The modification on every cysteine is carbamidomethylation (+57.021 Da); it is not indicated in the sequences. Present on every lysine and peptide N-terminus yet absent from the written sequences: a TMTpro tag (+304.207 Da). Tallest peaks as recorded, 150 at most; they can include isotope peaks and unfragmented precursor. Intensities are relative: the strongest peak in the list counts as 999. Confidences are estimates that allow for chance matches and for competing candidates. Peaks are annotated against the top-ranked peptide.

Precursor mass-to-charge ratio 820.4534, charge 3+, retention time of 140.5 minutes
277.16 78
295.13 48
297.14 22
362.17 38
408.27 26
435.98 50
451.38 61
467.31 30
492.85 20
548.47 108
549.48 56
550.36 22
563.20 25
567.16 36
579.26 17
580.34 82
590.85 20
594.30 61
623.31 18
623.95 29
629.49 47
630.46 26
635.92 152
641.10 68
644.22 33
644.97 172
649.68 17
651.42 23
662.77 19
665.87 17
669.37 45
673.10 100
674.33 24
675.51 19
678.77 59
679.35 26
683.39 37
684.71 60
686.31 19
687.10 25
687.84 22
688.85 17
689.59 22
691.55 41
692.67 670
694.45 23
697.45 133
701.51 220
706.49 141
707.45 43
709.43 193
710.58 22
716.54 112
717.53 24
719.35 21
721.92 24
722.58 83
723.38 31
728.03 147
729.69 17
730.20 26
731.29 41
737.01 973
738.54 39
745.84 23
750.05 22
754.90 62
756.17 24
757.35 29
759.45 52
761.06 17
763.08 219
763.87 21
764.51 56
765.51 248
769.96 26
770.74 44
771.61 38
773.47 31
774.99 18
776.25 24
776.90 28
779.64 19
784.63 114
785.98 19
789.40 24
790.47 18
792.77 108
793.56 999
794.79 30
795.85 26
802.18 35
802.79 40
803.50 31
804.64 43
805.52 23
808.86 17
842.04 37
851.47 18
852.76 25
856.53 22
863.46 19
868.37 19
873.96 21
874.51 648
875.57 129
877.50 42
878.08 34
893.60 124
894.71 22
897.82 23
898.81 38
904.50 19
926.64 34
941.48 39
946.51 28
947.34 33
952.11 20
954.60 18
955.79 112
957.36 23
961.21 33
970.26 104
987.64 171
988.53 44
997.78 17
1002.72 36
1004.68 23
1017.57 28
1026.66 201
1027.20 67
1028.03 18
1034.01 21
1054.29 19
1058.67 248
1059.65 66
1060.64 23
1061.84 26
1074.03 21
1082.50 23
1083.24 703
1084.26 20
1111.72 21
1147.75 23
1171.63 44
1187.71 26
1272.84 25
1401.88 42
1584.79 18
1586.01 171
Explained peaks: 295.13 -> y2 +EF; 408.27 -> y3 +I; 706.49 -> y6 +QGL; 874.51 -> y8 +PA; 987.64 -> y9 +L; 1058.67 -> y10 +A; 1272.84 -> y12 +TI; 629.49 -> b4; 773.47 -> b6 +GS; 1002.72 -> b8 +TQ; 1187.71 -> b10 +GQ; 644.97 -> b11(2+) +T; 1401.88 -> b12 +I; 701.51 -> b12(2+); 737.01 -> b13(2+) +A; 793.56 -> b14(2+) +L; 970.26 -> b18(2+); 1026.66 -> b19(2+) +L; 1083.24 -> b20(2+) +I; 277.16 -> y2-18; 759.45 -> y7-18; 635.92 -> b11-18(2+); 692.67 -> b12-18(2+); 728.03 -> b13-18(2+); 784.63 -> b14-18(2+) or y15-18(2+); 1586.01 -> b14 or y15; 707.45 -> y6 M+1; 875.57 -> y8 M+1; 988.53 -> y9 M+1
Assignment: GPGLGSTQGQTIALPAQGLIEF (confidence 90%)
Precursor error: -0.3 ppm | Matched intensity: 57% | Bond coverage: 12 of 21 | Taxon: Mus musculus | Cleavage: one end was not made by the enzyme | Residues whose order the peaks leave open: G1-L4, G5-S6, T7-Q8, G9-Q10, P15-A16, Q17-G18, E21-F22

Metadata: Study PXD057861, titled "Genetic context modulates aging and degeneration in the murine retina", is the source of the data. Organism of origin: Mus musculus. Experimental condition: material: retina; mixed conditions: nine mouse strains at 4, 12 and 18 months, both sexes, plus pooled carrier channel. Protease: trypsin. Instrument: Orbitrap Eclipse (fragmentation by CID). Fragment masses are of low resolution, good to about 0.5 m/z.